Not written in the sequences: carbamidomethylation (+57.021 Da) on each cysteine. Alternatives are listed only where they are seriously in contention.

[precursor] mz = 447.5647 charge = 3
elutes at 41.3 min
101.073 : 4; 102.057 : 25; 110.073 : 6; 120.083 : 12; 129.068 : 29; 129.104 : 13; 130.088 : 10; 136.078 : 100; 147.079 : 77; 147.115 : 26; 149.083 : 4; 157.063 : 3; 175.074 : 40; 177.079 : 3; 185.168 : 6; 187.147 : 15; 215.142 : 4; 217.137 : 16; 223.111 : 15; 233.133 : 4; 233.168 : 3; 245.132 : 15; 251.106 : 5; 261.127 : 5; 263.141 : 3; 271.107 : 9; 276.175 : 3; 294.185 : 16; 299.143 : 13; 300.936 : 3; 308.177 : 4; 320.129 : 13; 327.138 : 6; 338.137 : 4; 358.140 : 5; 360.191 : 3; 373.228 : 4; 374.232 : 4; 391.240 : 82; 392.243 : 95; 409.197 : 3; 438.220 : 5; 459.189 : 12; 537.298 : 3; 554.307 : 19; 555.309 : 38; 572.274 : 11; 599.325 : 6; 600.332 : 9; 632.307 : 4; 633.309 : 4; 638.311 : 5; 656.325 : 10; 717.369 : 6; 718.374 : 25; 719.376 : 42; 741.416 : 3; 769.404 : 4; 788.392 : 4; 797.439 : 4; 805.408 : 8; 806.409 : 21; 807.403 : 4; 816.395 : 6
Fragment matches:
y2 271.107
y3 358.140
y4 459.189
y5 572.274
b3 308.177
b7 656.325
b8 769.404
b7-H2O 638.311
a8 741.416
imm H 110.073
imm F 120.083
Possible sequences:
1. VAHFGSGILTSHD | high, 90%
Formula: C59H89N17O19; Intensity explained: 8%; Backbone bonds with an ion: 6 of 12; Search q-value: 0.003; Taxon: Brochothrix thermosphacta; Termini: one end was not made by the enzyme; Residues the ladder does not order: V1-H3, F4-G7, H12-D13

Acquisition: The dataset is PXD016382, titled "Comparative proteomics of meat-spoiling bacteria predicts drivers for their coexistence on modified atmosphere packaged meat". Recorded for this sample: material: bacterial cells; medium: meat simulation medium; time: exponential growth phase. Protease used: trypsin. The spectra come from Q Exactive HF-X, and fragmentation was by HCD.